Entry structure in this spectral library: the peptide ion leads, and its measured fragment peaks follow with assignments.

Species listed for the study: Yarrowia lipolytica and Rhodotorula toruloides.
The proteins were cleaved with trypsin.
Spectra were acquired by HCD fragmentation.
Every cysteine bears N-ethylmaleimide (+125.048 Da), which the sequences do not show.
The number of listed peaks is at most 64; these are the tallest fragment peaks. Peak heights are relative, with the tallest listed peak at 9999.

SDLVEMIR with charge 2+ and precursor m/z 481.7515
mz[115.049]=222
mz[131.080]=223
mz[136.074]=319
mz[157.060]=1013
mz[159.090]=136
mz[159.112]=299
mz[171.076]=132
mz[175.070]=1073 [a2]
mz[175.118]=933 [y1]
mz[178.319]=161
mz[185.164]=1249 [internal LV-CO]
mz[201.122]=334 [internal DL-CO]
mz[203.065]=1980 [b2]
mz[213.159]=493 [internal LV]
mz[229.117]=274 [internal DL]
mz[240.097]=134
mz[270.143]=331
mz[271.176]=119 [y2-NH3]
mz[288.154]=263 [a3]
mz[288.202]=374 [y2]
mz[298.138]=195 [b3-H2O]
mz[311.137]=114
mz[316.149]=3364 [b3]
mz[324.179]=150 [y5^2]
mz[351.201]=100
mz[369.212]=851
mz[379.703]=103
mz[380.722]=380 [y6^2]
mz[387.223]=253 [a4]
mz[397.209]=160 [b4-H2O]
mz[402.216]=145 [y3-NH3]
mz[415.217]=391 [b4]
mz[419.242]=1612 [y3]
mz[463.193]=237
mz[497.796]=228
mz[516.261]=110
mz[530.274]=418 [y4-H2O]
mz[531.257]=119 [y4-NH3]
mz[548.285]=9999 [y4]
mz[589.347]=108
mz[630.302]=142
mz[647.353]=7665 [y5]
mz[743.384]=132
mz[760.275]=107
mz[760.436]=3928 [y6]
mz[760.599]=101
mz[774.431]=119
mz[775.426]=356
mz[800.405]=261
mz[875.461]=435 [y7]
Chance of being right: 99%

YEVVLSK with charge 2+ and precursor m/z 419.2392
mz[110.071]=268
mz[119.049]=270
mz[120.081]=171
mz[129.102]=673 [y1-H2O]
mz[130.086]=272 [y1-NH3]
mz[136.075]=9999 [Y immonium]
mz[136.085]=146
mz[147.044]=655
mz[147.113]=702 [y1]
mz[171.149]=323 [internal VV-CO]
mz[173.128]=111 [internal LS-CO]
mz[175.119]=103
mz[178.318]=174
mz[199.144]=804 [internal VV]
mz[201.123]=313 [internal LS]
mz[202.086]=699
mz[213.159]=132 [internal VL]
mz[216.134]=535 [y2-H2O]
mz[220.097]=124
mz[223.108]=190
mz[229.118]=272 [internal EV]
mz[234.145]=2798 [y2]
mz[247.108]=199
mz[265.118]=5663 [a2]
mz[293.113]=3352 [b2]
mz[300.191]=148 [internal VLS]
mz[310.177]=175 [internal EVV-H2O]
mz[312.228]=293 [internal VVL]
mz[328.187]=696 [internal EVV]
mz[329.219]=258 [y3-H2O]
mz[347.229]=2590 [y3]
mz[358.864]=145
mz[391.209]=748
mz[392.182]=481 [b3]
mz[399.260]=188 [internal VVLS]
mz[401.720]=112
mz[441.271]=185 [internal EVVL]
mz[446.297]=1918 [y4]
mz[491.248]=103 [b4]
mz[510.294]=107
mz[513.276]=129
mz[527.356]=206 [y5-H2O]
mz[545.366]=6225 [y5]
mz[586.310]=226
mz[656.398]=857 [y6-H2O]
mz[674.408]=3791 [y6]
mz[723.438]=106
Chance of being right: 99%

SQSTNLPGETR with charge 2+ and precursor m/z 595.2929
mz[164.034]=138
mz[171.076]=129
mz[175.119]=207 [y1]
mz[178.316]=130
mz[181.060]=1158
mz[188.103]=188 [a2]
mz[198.087]=265 [b2-H2O]
mz[199.071]=494 [b2-NH3]
mz[216.098]=4055 [b2]
mz[267.108]=102
mz[268.094]=324
mz[275.135]=105 [a3]
mz[276.166]=1074 [y2]
mz[284.125]=104 [internal PGE]
mz[284.159]=100
mz[285.119]=453 [b3-H2O]
mz[286.102]=140 [b3-NH3]
mz[303.130]=925 [b3]
mz[368.156]=165
mz[369.141]=159
mz[386.167]=465 [b4-H2O]
mz[414.161]=129
mz[416.214]=244 [internal STNL]
mz[438.163]=101
mz[462.232]=461 [y4]
mz[465.173]=276
mz[466.155]=110
mz[469.737]=201
mz[478.745]=179 [y9-H2O^2]
mz[483.184]=481
mz[499.252]=122
mz[500.210]=232 [b5-H2O]
mz[501.194]=378 [b5-NH3]
mz[518.223]=238 [b5]
mz[527.247]=132
mz[542.256]=356 [y5-NH3]
mz[542.771]=183 [y10-H2O^2]
mz[559.283]=9999 [y5]
mz[560.276]=206
mz[568.276]=267
mz[577.283]=456
mz[578.259]=272
mz[586.286]=658 [precursor-H2O^2]
mz[586.780]=130 [precursor-NH3^2]
mz[603.312]=164 [a6]
mz[613.293]=512 [b6-H2O]
mz[614.279]=347 [b6-NH3]
mz[631.305]=1001 [b6]
mz[672.367]=1743 [y6]
mz[769.380]=125 [y7-NH3]
mz[786.410]=2396 [y7]
mz[887.457]=2440 [y8]
mz[938.466]=702
mz[956.477]=376 [y9-H2O]
mz[957.462]=228 [y9-NH3]
mz[974.489]=9311 [y9]
mz[1085.516]=132 [y10-NH3]
Chance of being right: 99%

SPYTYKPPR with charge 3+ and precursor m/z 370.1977
mz[110.070]=840
mz[120.080]=523
mz[129.101]=5087
mz[136.075]=2976 [Y immonium]
mz[150.950]=493
mz[155.117]=499
mz[157.096]=1839 [a2]
mz[158.092]=561 [y1-NH3]
mz[173.127]=2256
mz[175.118]=3982 [y1]
mz[178.327]=543
mz[185.091]=571 [b2]
mz[185.115]=1084 [y3^2]
mz[191.951]=593
mz[201.122]=1442
mz[206.093]=411
mz[212.935]=473
mz[228.965]=470
mz[230.965]=779
mz[233.127]=2265
mz[237.123]=1302
mz[251.148]=615
mz[261.122]=1081
mz[261.870]=515
mz[265.118]=915
mz[269.968]=578
mz[271.150]=1219
mz[272.171]=1720 [y2]
mz[289.874]=829
mz[292.165]=598
mz[295.159]=448
mz[310.859]=447
mz[321.155]=1454
mz[323.887]=1029
mz[330.697]=498 [y5^2]
mz[330.934]=3010
mz[333.884]=617
mz[338.181]=1079
mz[339.939]=2780
mz[341.186]=2578 [y8^3]
mz[341.906]=452
mz[342.224]=4899
mz[344.160]=846
mz[348.164]=490
mz[351.893]=2253
mz[352.198]=549 [y3-NH3]
mz[362.170]=1438 [b6-NH3^2]
mz[381.218]=1656 [y6^2]
mz[387.737]=854
mz[437.251]=1058
mz[447.230]=1014
mz[453.745]=772 [y7-H2O^2]
mz[462.751]=2350 [y7^2]
mz[463.234]=428
mz[497.319]=2069 [y4]
mz[511.277]=1799 [y8^2]
mz[538.298]=6181
mz[589.309]=2207
mz[607.317]=636
mz[625.331]=9999
mz[625.448]=494
mz[660.383]=2446 [y5]
mz[761.431]=2379 [y6]
mz[924.494]=551 [y7]
Chance of being right: 99%